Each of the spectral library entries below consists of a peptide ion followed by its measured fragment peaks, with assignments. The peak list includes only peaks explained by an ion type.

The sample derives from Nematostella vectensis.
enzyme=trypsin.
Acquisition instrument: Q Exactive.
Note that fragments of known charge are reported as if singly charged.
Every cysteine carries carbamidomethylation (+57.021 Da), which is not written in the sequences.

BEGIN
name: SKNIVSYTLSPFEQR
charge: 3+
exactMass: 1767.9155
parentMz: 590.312
• 136.076 ... 20 immonium Y
• 173.129 ... 4 int. LS-CO
• 175.119 ... 10 y1
• 200.140 ... 4 int. NI-CO
• 201.124 ... 5 int. LS
• 216.133 ... 4 b2
• 228.134 ... 4 int. NI
• 303.177 ... 11 y2
• 432.218 ... 6 y3
• 542.330 ... 5 b5
• 579.287 ... 18 y4
• 676.341 ... 100 y5
• 763.374 ... 42 y6
• 875.464 ... 6 b8-H2O
• 876.455 ... 14 y7
• 893.475 ... 6 b8
• 977.499 ... 4 y8
END
Probability: 99%

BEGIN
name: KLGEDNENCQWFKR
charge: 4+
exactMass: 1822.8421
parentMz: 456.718
• 133.043 ... 17 immonium C(cam)
• 159.092 ... 14 immonium W
• 175.119 ... 60 y1
• 242.186 ... 15 b2
• 303.214 ... 26 y2
• 428.249 ... 14 b4
• 450.277 ... 62 y3
• 543.280 ... 29 b5
• 575.268 ... 15 y8-H2O 2+
• 575.764 ... 27 y8-NH3 2+
• 636.364 ... 36 y4
• 657.319 ... 15 b6
• 747.397 ... 40 y5-NH3
• 764.422 ... 22 y5
• 924.448 ... 100 y6
• 1021.465 ... 25 y7-NH3
• 1038.496 ... 68 y7
END
Probability: 99%

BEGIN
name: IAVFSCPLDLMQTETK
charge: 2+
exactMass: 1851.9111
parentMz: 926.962
• 133.043 ... 5 immonium C(cam)
• 157.134 ... 9 a2
• 185.128 ... 37 b2
• 219.149 ... 5 int. VF-CO
• 235.108 ... 3 int. FS
• 247.144 ... 5 int. VF
• 248.070 ... 3 int. SC
• 248.161 ... 5 y2
• 284.197 ... 25 b3
• 318.181 ... 2 int. AVF
• 326.171 ... 4 int. PLD
• 334.175 ... 3 int. VFS
• 359.193 ... 2 y3-H2O
• 377.128 ... 7 int. FSC-H2O
• 395.139 ... 3 int. FSC
• 403.271 ... 4 a4
• 431.265 ... 3 b4
• 439.253 ... 2 int. PLDL
• 478.251 ... 8 y4
• 570.294 ... 2 int. PLDLM
• 589.283 ... 3 y5-NH3
• 606.308 ... 11 y5
• 698.350 ... 2 int. PLDLMQ
• 737.351 ... 13 y6
• 850.434 ... 13 y7
• 965.462 ... 9 y8
• 1078.549 ... 4 y9
• 1157.583 ... 2 y10-H2O
• 1158.567 ... 5 y10-NH3
• 1175.597 ... 100 y10
• 1335.627 ... 37 y11
• 1422.659 ... 38 y12
• 1569.727 ... 18 y13
END
Probability: 99%

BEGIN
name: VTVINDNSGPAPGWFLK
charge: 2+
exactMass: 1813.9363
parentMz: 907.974
• 129.102 ... 9 y1-H2O
• 130.087 ... 5 y1-NH3
• 147.113 ... 11 y1
• 159.092 ... 5 immonium W
• 173.128 ... 10 a2
• 183.113 ... 22 b2-H2O
• 201.123 ... 18 b2
• 228.134 ... 5 int. IN
• 260.197 ... 10 y2
• 282.181 ... 70 b3-H2O
• 300.192 ... 15 b3
• 341.159 ... 5 int. PGW
• 385.280 ... 6 a4
• 407.265 ... 18 y3
• 413.273 ... 5 b4
• 488.228 ... 10 int. PGWF
• 593.346 ... 6 y4
• 601.313 ... 8 int. PGWFL
• 650.362 ... 5 y5
• 747.418 ... 100 y6
• 915.510 ... 22 y8
• 972.530 ... 35 y9
• 1173.607 ... 19 y11
• 1288.634 ... 19 y12
• 1385.646 ... 8 y13-NH3
• 1402.677 ... 48 y13
• 1515.766 ... 13 y14
END
Probability: 99%